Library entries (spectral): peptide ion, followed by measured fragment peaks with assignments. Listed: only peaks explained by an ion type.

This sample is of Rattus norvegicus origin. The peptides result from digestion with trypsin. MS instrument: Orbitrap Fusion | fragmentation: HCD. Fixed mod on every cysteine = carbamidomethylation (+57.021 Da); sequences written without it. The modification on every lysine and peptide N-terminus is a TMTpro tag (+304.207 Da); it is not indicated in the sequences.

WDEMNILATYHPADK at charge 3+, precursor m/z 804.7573
136.076 171 imm Y
159.092 35 imm W
169.098 37 int PA
200.139 40 int NI-CO
228.134 42 int NI
235.119 113 int HP
246.091 130 int MN
273.135 64 int YH-CO
301.130 82 int YH
305.215 219 whole tag
402.177 46 int TYH
421.183 41 int HPAD
427.246 45 y5-H2O 2+
451.320 773 y1
463.299 52 a1
491.294 138 b1
566.347 295 y2
606.322 301 b2
637.384 317 y3
716.426 37 y4-H2O
734.438 999 y4
735.364 487 b3
853.486 118 y5-H2O
866.405 215 b4
952.451 49 a5
980.448 944 b5
1065.537 58 a6
1093.532 360 b6
1206.617 124 b7
1277.652 61 b8
1360.688 70 b9-H2O
1361.693 79 b9-H2O M+1
Assignment confidence: 99%